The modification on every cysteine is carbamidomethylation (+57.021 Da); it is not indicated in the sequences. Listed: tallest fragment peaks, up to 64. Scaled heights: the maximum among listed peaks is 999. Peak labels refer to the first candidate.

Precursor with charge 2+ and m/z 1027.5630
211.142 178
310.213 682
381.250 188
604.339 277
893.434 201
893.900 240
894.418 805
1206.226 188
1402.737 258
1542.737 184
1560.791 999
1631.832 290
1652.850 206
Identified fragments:
604.339  y5
1402.737  y14
1560.791  y16 +GT
1631.832  y17 +A
211.142  b2 +IP
310.213  b3 +V
381.250  int(PVIA)
Suggested sequence: IPVIAGTGANATAEAISLTQR (confidence 0.90)
Modifications: none
Chemical formula: C88H152N26O30
Monoisotopic mass: 2053.1168 Da
Mass error: -2.6 ppm
Explained intensity: 61%
Protein: 4-hydroxy-tetrahydrodipicolinate synthase (dapA, P63944)

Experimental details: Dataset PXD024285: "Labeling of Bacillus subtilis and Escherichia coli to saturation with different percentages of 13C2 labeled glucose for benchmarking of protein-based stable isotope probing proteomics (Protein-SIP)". The study covers Escherichia coli and Bacillus subtilis subsp. subtilis 6051-HGW. Sample conditions: strain: K12; material: cells; medium: M9 minimal medium with glucose; treatment: glucose-2-13C labeling; dose: 0% 13C2 glucose (natural abundance). Digested with trypsin. The measurements used Q Exactive Plus as the mass spectrometer and HCD for fragmentation.